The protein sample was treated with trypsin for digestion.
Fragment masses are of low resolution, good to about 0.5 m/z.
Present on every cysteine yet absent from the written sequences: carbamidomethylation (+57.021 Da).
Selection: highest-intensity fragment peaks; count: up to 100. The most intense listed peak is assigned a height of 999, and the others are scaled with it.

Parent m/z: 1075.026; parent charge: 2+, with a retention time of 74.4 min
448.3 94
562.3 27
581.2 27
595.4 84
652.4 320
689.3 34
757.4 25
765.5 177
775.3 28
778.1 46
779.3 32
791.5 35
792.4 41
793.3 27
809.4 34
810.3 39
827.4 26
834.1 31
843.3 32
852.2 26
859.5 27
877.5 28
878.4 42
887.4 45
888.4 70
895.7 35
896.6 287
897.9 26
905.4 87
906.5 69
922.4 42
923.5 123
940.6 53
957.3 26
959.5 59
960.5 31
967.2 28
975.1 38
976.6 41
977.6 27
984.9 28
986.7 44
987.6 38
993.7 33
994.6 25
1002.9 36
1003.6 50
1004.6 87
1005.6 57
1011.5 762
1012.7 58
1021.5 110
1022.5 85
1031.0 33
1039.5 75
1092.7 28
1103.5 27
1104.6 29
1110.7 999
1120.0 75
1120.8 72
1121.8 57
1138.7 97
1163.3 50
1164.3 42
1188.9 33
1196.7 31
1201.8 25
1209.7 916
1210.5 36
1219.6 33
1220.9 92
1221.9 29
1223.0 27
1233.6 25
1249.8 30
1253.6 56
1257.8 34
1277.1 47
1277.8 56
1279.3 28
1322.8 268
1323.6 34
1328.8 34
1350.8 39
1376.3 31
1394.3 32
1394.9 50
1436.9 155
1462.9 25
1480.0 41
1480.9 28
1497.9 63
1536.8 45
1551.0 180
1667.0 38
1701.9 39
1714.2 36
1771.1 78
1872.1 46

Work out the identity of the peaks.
[(448.3, "y4"), (581.2, "b6-H2O"), (595.4, "y5"), (652.4, "y6"), (765.5, "y7"), (809.4, "b8-H2O"), (827.4, "b8"), (896.6, "y8"), (922.4, "b9-H2O"), (923.5, "b9-NH3"), (940.6, "b9"), (1011.5, "y9"), (1012.7, "y9 iso1"), (1021.5, "b10-H2O"), (1039.5, "b10"), (1092.7, "y10-H2O"), (1110.7, "y10"), (1138.7, "b11"), (1209.7, "y11"), (1210.5, "y11 iso1"), (1253.6, "b12"), (1322.8, "y12"), (1436.9, "y13"), (1497.9, "b14"), (1536.8, "b15-H2O"), (1551.0, "y14"), (1701.9, "b16"), (1872.1, "b18")]

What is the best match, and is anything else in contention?
GSSFGYNNLVVDMLGFGIMK, 0.99

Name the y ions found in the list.
y4, y5, y6, y7, y8, y9, y10, y11, y12, y13 and y14.

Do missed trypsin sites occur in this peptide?
No missed sites.